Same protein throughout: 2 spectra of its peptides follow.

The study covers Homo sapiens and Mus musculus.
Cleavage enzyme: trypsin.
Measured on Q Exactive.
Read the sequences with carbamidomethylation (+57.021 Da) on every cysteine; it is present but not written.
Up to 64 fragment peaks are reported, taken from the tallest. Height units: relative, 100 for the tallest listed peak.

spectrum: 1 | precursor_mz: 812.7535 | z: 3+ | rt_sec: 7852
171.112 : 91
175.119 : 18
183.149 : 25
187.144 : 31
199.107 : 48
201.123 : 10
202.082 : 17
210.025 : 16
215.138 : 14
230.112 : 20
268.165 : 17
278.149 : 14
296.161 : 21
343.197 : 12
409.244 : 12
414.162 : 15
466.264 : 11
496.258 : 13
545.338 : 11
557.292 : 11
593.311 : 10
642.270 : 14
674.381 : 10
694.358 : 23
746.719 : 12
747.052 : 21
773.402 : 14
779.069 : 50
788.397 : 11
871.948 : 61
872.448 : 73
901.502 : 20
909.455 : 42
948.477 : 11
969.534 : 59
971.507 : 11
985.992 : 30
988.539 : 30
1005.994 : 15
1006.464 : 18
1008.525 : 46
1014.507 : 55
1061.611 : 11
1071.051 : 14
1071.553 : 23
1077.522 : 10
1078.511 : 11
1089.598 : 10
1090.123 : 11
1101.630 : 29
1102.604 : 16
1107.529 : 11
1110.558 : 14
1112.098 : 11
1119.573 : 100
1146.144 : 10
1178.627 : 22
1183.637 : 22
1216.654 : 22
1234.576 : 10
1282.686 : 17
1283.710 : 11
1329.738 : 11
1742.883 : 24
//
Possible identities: {"TPPLGPMPNSDIDLSNLERLEK": "very high"}
Ions assigned: 1119.573 (y20++); 171.112 (a2); 872.448 (y15++ M+1); 871.948 (y15++); 1014.507 (y18++); 779.069 (y21+++); 199.107 (b2); 985.992 (y17++); 988.539 (y8); 1101.630 (y9); 1742.883 (y15); 1071.553 (y19++ M+1); 694.358 (b7); 1216.654 (y10); 296.161 (b3); 747.052 (y20+++ M+1); 901.502 (y7); 202.082 (internal-NS); 268.165 (a3); 414.162 (internal-PNSD); 1005.994 (y18-NH3++); 1071.051 (y19++); 1110.558 (y20-H2O++); 773.402 (b8-H2O); 642.270 (internal-PNSDID); 278.149 (b3-H2O); 496.258 (internal-PLGPM); 409.244 (b4); 746.719 (y20+++); 1107.529 (b11); 466.264 (b5); 1329.738 (y11); 971.507 (y8-NH3); 545.338 (y4); 201.123 (internal-LS); 593.311 (internal-PPLGPM); 674.381 (y5)

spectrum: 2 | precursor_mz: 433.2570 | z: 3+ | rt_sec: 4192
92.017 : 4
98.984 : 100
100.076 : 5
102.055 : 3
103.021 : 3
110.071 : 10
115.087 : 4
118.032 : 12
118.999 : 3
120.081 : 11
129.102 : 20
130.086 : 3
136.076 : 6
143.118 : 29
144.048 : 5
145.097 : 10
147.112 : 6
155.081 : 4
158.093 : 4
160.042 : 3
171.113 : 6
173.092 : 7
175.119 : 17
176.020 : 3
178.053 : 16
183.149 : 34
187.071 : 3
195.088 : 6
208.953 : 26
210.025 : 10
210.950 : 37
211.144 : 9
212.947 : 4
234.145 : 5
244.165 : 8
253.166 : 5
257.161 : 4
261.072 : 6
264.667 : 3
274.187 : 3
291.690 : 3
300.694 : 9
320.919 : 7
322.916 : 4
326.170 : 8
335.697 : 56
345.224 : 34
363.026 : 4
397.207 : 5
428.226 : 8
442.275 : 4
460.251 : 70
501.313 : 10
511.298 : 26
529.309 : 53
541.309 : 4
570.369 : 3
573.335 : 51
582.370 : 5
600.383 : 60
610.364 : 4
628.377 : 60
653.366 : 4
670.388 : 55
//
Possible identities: {"LRTASVPLDAVR": "very high"}
Ions assigned: 460.251 (y4); 600.383 (a6); 628.377 (b6); 335.697 (y6++); 670.388 (y6); 529.309 (b5); 573.335 (y5); 183.149 (internal-PL-CO); 345.224 (y3); 143.118 (internal-AV-CO); 511.298 (b5-H2O); 175.119 (y1); 145.097 (internal-TA-CO); 501.313 (a5); 211.144 (internal-PL); 326.170 (internal-PLD); 173.092 (internal-TA); 171.113 (internal-AV); 397.207 (internal-PLDA); 253.166 (b2-NH3); 610.364 (b6-H2O); 158.093 (y1-NH3); 653.366 (y6-NH3); 257.161 (y2-NH3); 155.081 (internal-TA-H2O); 442.275 (b4); 274.187 (y2); 187.071 (internal-DA)

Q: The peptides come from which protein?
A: Large ribosomal subunit protein mL38 (MRPL38, Q96DV4, Homo sapiens).

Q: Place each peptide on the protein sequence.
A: TPPLGPMPNSDIDLSNLERLEK (29-50), LRTASVPLDAVR (125-136).

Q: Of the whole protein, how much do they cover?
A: Together they cover 34 out of 380 residues (9%).